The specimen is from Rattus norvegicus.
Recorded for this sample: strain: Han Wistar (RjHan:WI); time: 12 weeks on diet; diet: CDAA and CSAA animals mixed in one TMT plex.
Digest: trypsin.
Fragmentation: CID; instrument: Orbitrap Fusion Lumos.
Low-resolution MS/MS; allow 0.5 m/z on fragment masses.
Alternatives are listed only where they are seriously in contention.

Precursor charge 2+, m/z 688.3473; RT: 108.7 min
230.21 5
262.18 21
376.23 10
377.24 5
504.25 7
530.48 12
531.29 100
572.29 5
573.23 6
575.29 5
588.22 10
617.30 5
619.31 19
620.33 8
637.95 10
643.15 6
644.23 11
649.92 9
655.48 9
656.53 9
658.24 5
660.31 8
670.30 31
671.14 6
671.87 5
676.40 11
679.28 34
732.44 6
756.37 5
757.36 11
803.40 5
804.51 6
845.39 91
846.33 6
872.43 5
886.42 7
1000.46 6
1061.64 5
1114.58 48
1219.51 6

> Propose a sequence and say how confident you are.
* (tmt)-SVDPEELDSR (firm)

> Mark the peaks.
m/z 262.18: y2
m/z 530.48: y9++
m/z 531.29: b3
m/z 619.31: y5
m/z 620.33: y5 iso1
m/z 679.28: precursor-H2O++
m/z 757.36: b5
m/z 845.39: y7
m/z 846.33: y7 iso1
m/z 886.42: b6
m/z 1114.58: b8

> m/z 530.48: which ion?
Ion: y9++. m/z: 530.48. Corresponds to the last 9 residues (VDPEELDSR), charge 2+.

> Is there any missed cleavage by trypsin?
None were missed.

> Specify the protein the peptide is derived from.
Translation initiation factor eIF2B subunit epsilon (Eif2b5, Q64350), residues 527 to 536.

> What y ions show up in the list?
y2, y5, y7 and y9.